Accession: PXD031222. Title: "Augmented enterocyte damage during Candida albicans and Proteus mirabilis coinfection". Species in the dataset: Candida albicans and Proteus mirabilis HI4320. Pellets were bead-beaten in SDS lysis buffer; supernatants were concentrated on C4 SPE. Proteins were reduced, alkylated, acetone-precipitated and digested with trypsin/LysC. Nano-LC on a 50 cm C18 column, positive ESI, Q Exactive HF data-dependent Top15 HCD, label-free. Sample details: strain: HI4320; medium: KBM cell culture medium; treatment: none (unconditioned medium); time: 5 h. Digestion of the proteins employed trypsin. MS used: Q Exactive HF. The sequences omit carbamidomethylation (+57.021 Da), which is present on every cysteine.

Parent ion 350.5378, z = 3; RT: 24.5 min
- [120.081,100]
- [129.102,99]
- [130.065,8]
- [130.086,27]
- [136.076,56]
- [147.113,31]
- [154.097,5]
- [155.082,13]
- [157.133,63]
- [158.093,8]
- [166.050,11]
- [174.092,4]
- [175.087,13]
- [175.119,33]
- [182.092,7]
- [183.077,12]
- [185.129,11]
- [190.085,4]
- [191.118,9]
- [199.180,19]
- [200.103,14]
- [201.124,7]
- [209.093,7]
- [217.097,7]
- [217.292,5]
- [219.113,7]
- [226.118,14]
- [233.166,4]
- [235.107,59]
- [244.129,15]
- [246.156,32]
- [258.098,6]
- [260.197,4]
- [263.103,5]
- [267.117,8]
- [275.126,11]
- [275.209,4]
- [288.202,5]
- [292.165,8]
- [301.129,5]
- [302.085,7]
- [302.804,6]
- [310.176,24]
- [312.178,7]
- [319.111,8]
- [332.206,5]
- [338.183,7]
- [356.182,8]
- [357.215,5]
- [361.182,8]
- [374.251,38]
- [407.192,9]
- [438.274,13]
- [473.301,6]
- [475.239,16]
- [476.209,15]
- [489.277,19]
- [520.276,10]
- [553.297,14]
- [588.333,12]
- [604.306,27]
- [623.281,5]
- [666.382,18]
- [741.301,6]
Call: AQALLDKYK
Conf.: secure, 99%
Molecular formula: C48H80N12O14 | Intensity explained: 33% | Taxon: Proteus mirabilis | Precursor neutral mass: 1048.592 Da | Residues the ladder does not order: A1-Q2, A3-L4
Peak labels: 129.10 -> y1-H2O, 130.09 -> y1-NH3, 136.08 -> imm Y, 147.11 -> y1, 182.09 -> b2-H2O, 183.08 -> b2-NH3, 200.10 -> b2, 292.17 -> y2-H2O, 310.18 -> y2, 357.22 -> int(LDK), 407.19 -> int(DKY), 438.27 -> y3, 520.28 -> int(LDKY), 553.30 -> y4, 666.38 -> y5